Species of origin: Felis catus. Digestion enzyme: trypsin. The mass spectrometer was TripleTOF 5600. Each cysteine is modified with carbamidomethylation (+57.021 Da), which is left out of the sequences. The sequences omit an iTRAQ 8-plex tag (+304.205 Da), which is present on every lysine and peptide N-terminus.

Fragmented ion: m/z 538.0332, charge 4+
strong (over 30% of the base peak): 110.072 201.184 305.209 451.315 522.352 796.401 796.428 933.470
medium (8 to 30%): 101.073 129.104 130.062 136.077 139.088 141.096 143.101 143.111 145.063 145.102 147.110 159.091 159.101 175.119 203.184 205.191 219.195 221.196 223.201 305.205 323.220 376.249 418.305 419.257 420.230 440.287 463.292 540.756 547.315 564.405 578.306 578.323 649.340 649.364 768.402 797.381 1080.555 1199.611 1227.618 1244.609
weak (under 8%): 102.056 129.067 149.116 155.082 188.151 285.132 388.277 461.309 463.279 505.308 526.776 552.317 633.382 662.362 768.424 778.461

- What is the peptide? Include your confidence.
  ASDAFHFFQSGQAK - 99%

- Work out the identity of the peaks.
  110.072 → Imm-H
305.209 → intact tag
376.249 → b1
451.315 → y1
463.279 → b2
522.352 → y2
526.776 → y7-NH3++
578.306 → b3
633.382 → y3-NH3
649.340 → b4
796.401 → b5
933.470 → b6
1199.611 → y8-NH3
1227.618 → b8